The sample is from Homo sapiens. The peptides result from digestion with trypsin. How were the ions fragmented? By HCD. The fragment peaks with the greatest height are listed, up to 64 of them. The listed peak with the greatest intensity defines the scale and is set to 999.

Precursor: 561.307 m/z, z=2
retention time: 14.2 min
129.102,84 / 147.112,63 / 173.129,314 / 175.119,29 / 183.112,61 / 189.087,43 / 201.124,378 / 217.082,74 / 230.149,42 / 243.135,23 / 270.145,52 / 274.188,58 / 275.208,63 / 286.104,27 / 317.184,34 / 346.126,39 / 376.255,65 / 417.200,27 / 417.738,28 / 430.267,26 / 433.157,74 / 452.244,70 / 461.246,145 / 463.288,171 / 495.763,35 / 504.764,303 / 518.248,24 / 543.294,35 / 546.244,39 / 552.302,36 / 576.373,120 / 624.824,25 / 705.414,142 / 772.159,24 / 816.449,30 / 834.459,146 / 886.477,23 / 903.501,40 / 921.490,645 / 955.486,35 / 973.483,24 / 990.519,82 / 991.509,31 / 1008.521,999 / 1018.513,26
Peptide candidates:
#1 ISSEEISTKK, probability 99%
Calculated mass: 1120.5976 Da
Intensity explained: 92%
Species: Homo sapiens
Residues whose order the peaks leave open: none
Fragment assignments:
129.102,84 <y1-H2O> / 147.112,63 <y1> / 173.129,314 <a2> / 175.119,29 <n/a> / 183.112,61 <b2-H2O> / 189.087,43 <int(ST)> / 201.124,378 <b2> / 217.082,74 <int(SE)> / 230.149,42 <int(TK)> / 243.135,23 <int(EI)> / 270.145,52 <b3-H2O> / 274.188,58 <n/a> / 275.208,63 <y2> / 286.104,27 <n/a> / 317.184,34 <int(STK)> / 346.126,39 <int(SEE)> / 376.255,65 <y3> / 417.200,27 <b4> / 417.738,28 <y7++> / 430.267,26 <int(ISTK)> / 433.157,74 <int(SSEE)> / 452.244,70 <y8-H2O++> / 461.246,145 <y8++> / 463.288,171 <y4> / 495.763,35 <y9-H2O++> / 504.764,303 <y9++> / 518.248,24 <a5> / 543.294,35 <n/a> / 546.244,39 <b5> / 552.302,36 <p-H2O++> / 576.373,120 <y5> / 624.824,25 <n/a> / 705.414,142 <y6> / 772.159,24 <n/a> / 816.449,30 <y7-H2O> / 834.459,146 <y7> / 886.477,23 <n/a> / 903.501,40 <n/a> / 921.490,645 <y8> / 955.486,35 <n/a> / 973.483,24 <n/a> / 990.519,82 <y9-H2O> / 991.509,31 <n/a> / 1008.521,999 <y9> / 1018.513,26 <n/a>